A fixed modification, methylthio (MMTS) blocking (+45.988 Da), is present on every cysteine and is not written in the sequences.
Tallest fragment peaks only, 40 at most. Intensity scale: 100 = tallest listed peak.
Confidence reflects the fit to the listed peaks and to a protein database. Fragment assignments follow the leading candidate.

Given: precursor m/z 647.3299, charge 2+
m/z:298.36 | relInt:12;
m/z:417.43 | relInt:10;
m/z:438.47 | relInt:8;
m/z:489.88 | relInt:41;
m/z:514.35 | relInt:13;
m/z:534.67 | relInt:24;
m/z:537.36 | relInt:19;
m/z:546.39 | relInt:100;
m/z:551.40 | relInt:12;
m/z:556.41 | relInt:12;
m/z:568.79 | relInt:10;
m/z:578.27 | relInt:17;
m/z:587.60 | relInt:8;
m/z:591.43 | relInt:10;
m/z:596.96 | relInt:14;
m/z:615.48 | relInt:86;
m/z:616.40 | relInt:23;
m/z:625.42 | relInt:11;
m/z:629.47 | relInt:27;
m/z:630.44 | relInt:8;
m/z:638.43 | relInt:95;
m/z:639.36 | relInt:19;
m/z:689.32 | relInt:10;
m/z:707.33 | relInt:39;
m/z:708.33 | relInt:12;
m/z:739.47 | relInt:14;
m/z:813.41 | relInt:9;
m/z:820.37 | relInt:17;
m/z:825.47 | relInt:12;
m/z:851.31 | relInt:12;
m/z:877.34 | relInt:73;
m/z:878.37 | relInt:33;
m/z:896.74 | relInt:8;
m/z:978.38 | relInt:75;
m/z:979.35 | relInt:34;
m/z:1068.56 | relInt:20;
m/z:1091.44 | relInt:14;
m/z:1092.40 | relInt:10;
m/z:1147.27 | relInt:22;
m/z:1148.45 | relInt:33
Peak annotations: y4 = 578.27, y5 +E = 707.33, y6 +I = 820.37, y7 +G = 877.34, y8 +T = 978.38, y8++ = 489.88, y9 +I = 1091.44, y9++ = 546.39, y10++ +T = 596.96, y9-H2O++ = 537.36, prec-H2O++ = 638.43, y5 iso1 = 708.33, y7 iso1 = 878.37, y8 iso1 = 979.35, y9 iso1 = 1092.40
First choice: TTITGIEM[Oxidation]FHK [very strong, 99%]
Modified residues: oxidation on M8
Molecular formula: C57H92N14O18S
Mass error: +1.4 ppm
Matched intensity: 58%
Bonds covered: 7 of 10
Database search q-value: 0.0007
Residues whose order the peaks leave open: M8-K11

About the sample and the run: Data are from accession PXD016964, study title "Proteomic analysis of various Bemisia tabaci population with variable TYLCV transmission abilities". The origin of the sample is Bemisia tabaci. The sample: material: whole adult insects; medium: cotton seedlings. Enzyme used for proteolysis: trypsin. Instrument | LTQ Orbitrap Velos. Fragment m/z values are accurate only to about 0.5.